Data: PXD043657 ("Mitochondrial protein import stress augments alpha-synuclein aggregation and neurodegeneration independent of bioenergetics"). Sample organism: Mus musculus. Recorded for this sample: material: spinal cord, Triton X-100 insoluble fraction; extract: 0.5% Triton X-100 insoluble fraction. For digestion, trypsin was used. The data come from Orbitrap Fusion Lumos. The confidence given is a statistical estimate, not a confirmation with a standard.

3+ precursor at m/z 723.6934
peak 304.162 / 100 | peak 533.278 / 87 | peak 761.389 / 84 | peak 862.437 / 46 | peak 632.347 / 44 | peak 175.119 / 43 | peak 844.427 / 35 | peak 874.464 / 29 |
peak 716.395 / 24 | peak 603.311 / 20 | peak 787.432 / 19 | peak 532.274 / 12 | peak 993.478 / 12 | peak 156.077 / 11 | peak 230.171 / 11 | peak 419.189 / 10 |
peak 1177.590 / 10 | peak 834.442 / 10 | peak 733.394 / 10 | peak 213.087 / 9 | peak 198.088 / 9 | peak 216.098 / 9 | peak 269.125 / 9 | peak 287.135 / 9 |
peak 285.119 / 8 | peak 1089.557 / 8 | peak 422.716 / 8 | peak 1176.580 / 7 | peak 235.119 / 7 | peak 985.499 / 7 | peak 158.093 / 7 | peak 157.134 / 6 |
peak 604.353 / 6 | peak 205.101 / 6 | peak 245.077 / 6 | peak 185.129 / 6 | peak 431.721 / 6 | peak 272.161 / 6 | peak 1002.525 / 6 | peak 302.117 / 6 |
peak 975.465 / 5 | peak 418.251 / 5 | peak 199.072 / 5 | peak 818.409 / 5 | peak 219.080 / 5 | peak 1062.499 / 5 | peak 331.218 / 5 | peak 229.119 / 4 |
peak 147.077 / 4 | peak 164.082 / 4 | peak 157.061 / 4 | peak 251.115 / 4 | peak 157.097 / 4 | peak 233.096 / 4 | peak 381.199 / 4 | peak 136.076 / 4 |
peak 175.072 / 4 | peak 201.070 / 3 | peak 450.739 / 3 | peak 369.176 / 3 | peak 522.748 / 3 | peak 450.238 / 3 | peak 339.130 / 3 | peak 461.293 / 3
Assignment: [TMT6plex]-TSDVETMSSQSALALDER, 99%
Modified residues: a TMT 6/10/11-plex tag on the N-terminus | Elemental formula: C85[13C]4H150N23[15N]O36S | Calculated mass: 2168.0470 Da | Explained intensity: 87% | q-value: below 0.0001 | Species: Mus musculus | Stretches of unproven order: none
Peak labels:
  175.12 y1
  304.16 y2
  419.19 y3
  532.27 y4
  603.31 y5
  716.40 y6
  787.43 y7
  874.46 y8
  1002.53 y9
  1089.56 y10
  1176.58 y11
  331.22 b1
  418.25 b2
  533.28 b3
  632.35 b4
  761.39 b5
  862.44 b6
  993.48 b7
  158.09 y1-NH3
  287.14 y2-NH3
  985.50 y9-NH3
  844.43 b6-H2O
  975.47 b7-H2O
  1062.50 b8-H2O
  604.35 a4
  733.39 a5
  834.44 a6
  147.08 internal SS-CO
  157.06 internal SS-H2O
  157.13 internal AL-CO
  175.07 internal SS
  185.13 internal AL
  198.09 internal SQ-H2O
  201.07 internal MS-H2O
  205.10 internal TM-CO
  216.10 internal SQ
  219.08 internal MS
  229.12 internal VE
  233.10 internal TM
  245.08 internal DE
  272.16 internal SAL
  230.17 intact tag
  1177.59 y11 iso1